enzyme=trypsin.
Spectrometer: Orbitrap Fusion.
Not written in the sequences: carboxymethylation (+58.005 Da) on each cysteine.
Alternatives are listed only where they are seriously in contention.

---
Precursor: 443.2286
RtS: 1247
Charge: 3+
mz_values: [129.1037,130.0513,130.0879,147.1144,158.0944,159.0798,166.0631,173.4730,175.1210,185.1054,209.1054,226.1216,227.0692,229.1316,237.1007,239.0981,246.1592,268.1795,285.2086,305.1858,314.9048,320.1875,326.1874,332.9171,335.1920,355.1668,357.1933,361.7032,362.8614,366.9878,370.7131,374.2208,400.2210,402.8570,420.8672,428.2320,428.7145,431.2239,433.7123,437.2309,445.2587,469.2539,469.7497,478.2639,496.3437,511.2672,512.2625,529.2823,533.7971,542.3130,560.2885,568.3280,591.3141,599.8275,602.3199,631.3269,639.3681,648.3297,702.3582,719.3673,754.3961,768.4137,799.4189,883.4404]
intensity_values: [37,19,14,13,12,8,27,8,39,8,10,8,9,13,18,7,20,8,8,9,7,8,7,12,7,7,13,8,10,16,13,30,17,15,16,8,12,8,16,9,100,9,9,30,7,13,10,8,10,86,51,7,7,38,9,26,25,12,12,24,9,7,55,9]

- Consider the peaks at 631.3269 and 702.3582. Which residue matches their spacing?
  Taking the difference yields 71.0313, in agreement with alanine (A), residue mass 71.0371.

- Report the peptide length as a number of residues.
  12 residues in total.

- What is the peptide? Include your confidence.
  (ac)-SDKRPAADAQAR (0.99)

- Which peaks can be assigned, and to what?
  * 130.0513 = b1
* 158.0944 = y1-NH3
* 175.1210 = y1
* 227.0692 = b2-H2O
* 229.1316 = y2-NH3
* 246.1592 = y2
* 285.2086 = int. KR
* 355.1668 = b3-H2O
* 357.1933 = y3-NH3
* 374.2208 = y3
* 400.2210 = y11+++
* 428.2320 = y4-NH3
* 433.7123 = b8-NH3++
* 437.2309 = precursor-H2O+++
* 445.2587 = y4
* 469.2539 = y9-H2O++
* 469.7497 = y9-NH3++
* 478.2639 = y9++
* 511.2672 = b4-H2O
* 529.2823 = b4
* 533.7971 = y10-NH3++
* 542.3130 = y10++
* 560.2885 = y5
* 591.3141 = y11-NH3++
* 599.8275 = y11++
* 631.3269 = y6
* 702.3582 = y7
* 768.4137 = b7
* 799.4189 = y8
* 883.4404 = b8